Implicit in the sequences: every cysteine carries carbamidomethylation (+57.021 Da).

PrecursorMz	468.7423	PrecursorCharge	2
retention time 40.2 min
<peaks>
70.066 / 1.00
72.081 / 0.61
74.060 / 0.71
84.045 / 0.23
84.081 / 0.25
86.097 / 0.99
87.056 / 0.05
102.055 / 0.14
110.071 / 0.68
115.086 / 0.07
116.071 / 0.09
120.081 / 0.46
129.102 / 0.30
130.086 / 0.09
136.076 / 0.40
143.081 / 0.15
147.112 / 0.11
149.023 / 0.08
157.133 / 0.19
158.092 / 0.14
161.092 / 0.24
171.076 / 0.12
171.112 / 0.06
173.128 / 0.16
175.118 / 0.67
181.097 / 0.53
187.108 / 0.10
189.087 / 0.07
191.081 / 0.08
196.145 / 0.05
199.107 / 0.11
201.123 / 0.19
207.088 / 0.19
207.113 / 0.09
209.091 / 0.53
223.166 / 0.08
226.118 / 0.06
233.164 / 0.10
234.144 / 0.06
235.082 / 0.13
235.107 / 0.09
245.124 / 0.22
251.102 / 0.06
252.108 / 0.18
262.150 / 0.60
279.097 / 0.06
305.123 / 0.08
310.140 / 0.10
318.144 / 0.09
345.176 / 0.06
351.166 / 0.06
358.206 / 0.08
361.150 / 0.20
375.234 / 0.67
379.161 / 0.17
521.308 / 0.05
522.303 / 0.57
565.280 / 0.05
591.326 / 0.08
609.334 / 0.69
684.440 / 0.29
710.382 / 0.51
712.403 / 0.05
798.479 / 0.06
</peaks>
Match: EPTSFISR
Est. probability: 99%
Precursor error: -1.3 ppm | Share of listed intensity explained: 61% | Bonds covered: 6 of 7 | Species: Schistosoma mansoni | Precursor neutral mass: 935.470 Da | Order not shown by the fragments: E1-P2
Peak identities: 70.066 -> imm. P, 74.060 -> imm. T, 84.045 -> imm. E-H2O, 86.097 -> imm. L/I, 102.055 -> a1, 120.081 -> imm. F, 158.092 -> y1-NH3, 161.092 -> internal-TS-CO, 171.076 -> internal-TS-H2O, 173.128 -> internal-IS-CO, 175.118 -> y1, 189.087 -> internal-TS, 199.107 -> a2, 201.123 -> internal-IS, 207.113 -> internal-SF-CO, 209.091 -> b2-H2O, 235.107 -> internal-SF, 245.124 -> y2-NH3, 262.150 -> y2, 310.140 -> b3-H2O, 358.206 -> y3-NH3, 375.234 -> y3, 522.303 -> y4, 591.326 -> y5-H2O, 609.334 -> y5, 710.382 -> y6

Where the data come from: The sample was sourced from Schistosoma mansoni. Recorded for this sample: material: male head; time: adult, 45 days after mouse infection; sex: male. Proteins were digested with trypsin.